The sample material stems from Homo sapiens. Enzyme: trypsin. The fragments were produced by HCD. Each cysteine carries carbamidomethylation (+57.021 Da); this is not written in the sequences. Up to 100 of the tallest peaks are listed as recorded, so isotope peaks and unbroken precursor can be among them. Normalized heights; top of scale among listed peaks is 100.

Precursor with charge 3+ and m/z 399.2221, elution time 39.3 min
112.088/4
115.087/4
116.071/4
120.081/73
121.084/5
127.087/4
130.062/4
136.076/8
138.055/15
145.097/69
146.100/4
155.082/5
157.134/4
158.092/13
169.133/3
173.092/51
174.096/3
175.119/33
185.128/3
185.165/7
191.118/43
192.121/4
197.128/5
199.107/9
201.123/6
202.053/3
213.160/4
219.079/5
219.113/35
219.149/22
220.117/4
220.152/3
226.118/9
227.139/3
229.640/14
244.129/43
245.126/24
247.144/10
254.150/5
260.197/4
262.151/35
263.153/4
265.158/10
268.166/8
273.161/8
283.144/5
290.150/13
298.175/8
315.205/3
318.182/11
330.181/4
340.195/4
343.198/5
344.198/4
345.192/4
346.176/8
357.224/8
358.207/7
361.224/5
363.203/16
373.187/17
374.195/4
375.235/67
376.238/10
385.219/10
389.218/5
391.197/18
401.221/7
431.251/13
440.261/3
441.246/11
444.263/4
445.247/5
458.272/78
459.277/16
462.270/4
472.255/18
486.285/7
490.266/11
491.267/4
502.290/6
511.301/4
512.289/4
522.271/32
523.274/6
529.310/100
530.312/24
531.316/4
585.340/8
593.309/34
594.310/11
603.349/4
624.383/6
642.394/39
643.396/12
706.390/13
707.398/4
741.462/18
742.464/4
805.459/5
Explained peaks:
  175.119 y1 +R
  262.151 y2 +S
  375.235 y3 +L
  522.271 y4 +M(+15.99)
  593.309 y5 +A
  706.390 y6 +L
  805.459 y7 +V
  318.182 y8^3 +F
  512.289 y9^2 +A
  173.092 b2 +TA
  244.129 b3 +A
  391.197 b4 +F
  490.266 b5 +V
  603.349 b6 +L
  158.092 y1-17
  245.126 y2-17
  357.224 y3-18
  358.207 y3-17
  458.272 y4-64
  529.310 y5-64
  642.394 y6-64
  741.462 y7-64
  155.082 b2-18
  226.118 b3-18
  373.187 b4-18
  472.255 b5-18
  585.340 b6-18
  145.097 a2
  363.203 a4
  462.270 a5
  157.134 internal-LA-28
  185.128 internal-LA
  185.165 internal-VL-28
  191.118 internal-AF-28
  201.123 internal-LS
  213.160 internal-VL
  219.079 internal-AM(+15.99)
  219.113 internal-AF
  219.149 internal-FV-28
  247.144 internal-FV
  290.150 internal-AAF
  389.218 internal-AAFV
  445.247 internal-LAM(+15.99)L
  112.088 imm(R-17)
  120.081 imm(F)
  121.084 imm(F) 13C
  146.100 a2 13C
  174.096 b2 13C
  192.121 internal-AF-28 13C
  220.117 internal-AF 13C
  220.152 internal-FV-28 13C
  263.153 y2 13C
  376.238 y3 13C
  459.277 y4-64 13C
  491.267 b5 13C
  523.274 y4 13C
  530.312 y5-64 13C
  531.316 y5-64 13C2
  594.310 y5 13C
  643.396 y6-64 13C
  707.398 y6 13C
  742.464 y7-64 13C
Candidate: TAAFVLAM(+15.99)LSR (confidence 99%)
Mods: oxidation on M8 | Theoretical neutral mass: 1194.6431 Da | Mass error: +1.2 ppm | Backbone bonds with an ion: 9 of 10 | Measured neutral mass: 1194.644 Da | Order not fixed by the main ion series: T1-A2